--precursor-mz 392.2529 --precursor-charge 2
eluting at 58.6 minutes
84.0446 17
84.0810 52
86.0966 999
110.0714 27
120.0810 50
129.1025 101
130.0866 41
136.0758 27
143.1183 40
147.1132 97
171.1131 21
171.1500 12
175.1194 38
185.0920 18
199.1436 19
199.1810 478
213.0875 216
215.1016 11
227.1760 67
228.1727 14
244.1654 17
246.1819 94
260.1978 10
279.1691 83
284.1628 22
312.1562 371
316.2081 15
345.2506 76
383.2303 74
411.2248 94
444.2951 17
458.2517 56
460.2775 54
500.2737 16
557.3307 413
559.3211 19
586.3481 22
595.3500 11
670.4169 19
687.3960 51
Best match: IIPDVVK
Conf.: 99%
Mods: none
Molecular formula: C37H66N8O10
Calculated mass: 782.4902 Da
Mass error: +1.3 ppm
Cleavages seen: 6 of 6
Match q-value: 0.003
Protein match: Uncharacterized protein (A0A8R2AKT2)
Protein positions: 140-146
Protein's organism: Bombyx mori
Stretches of unproven order: none
Matched peaks: y(1) at 147.11 | y(2) at 246.18 | y(3) at 345.25 | y(4) at 460.28 | y(5) at 557.33 | y(5)(2+) at 279.17 | y(6) at 670.42 | b(2) at 227.18 | y(1)-H2O at 129.10 | y(1)-NH3 at 130.09 | y(2)-H2O at 228.17 | a(2) at 199.18 | VV-CO internal at 171.15 | PD-CO internal at 185.09 | VV internal at 199.14 | PD internal at 213.09 | DV internal at 215.10 | PDV internal at 312.16 | PDVV internal at 411.22 | immonium K-NH3 at 84.08 | immonium L/I at 86.10

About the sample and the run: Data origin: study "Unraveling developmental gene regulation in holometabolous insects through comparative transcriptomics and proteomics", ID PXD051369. This one is from Bombyx mori. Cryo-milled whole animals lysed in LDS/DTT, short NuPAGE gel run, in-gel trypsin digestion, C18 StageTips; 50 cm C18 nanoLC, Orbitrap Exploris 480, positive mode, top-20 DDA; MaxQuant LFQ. Sample details: material: whole animal; time: pupa, day 3 post-pupation; stage: pupa. The peptides come from proteins digested with trypsin. How were the spectra acquired? On Orbitrap Exploris 480, using HCD.